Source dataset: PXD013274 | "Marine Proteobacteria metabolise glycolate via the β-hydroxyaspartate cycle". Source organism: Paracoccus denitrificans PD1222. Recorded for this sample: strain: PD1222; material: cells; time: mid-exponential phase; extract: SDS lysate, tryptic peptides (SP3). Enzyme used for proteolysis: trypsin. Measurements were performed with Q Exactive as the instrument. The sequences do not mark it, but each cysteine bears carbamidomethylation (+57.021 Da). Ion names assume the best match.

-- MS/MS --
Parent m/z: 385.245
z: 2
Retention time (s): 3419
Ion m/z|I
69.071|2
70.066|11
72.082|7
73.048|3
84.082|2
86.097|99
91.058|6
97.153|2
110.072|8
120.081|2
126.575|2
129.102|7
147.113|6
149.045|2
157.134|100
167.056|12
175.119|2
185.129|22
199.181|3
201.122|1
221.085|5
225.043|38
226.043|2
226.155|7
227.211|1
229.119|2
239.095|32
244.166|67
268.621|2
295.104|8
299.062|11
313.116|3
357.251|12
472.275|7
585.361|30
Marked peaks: 147.11 -> y1+, 244.17 -> y2+, 357.25 -> y3+, 472.28 -> y4+, 585.36 -> y5+, 185.13 -> b2+, 129.10 -> y1-H2O+, 226.16 -> y2-H2O+, 157.13 -> a2+, 201.12 -> int LD-CO, 229.12 -> int LD, 70.07 -> Imm-P, 84.08 -> Imm-K-NH3, 86.10 -> Imm-L/I
Proposed sequence: AILDLPK
Reliability: very strong, 98%
Also possible: n/a
PTMs: none
Molecular formula: C36H64N8O10
Explained intensity: 71%
Taxon: Paracoccus denitrificans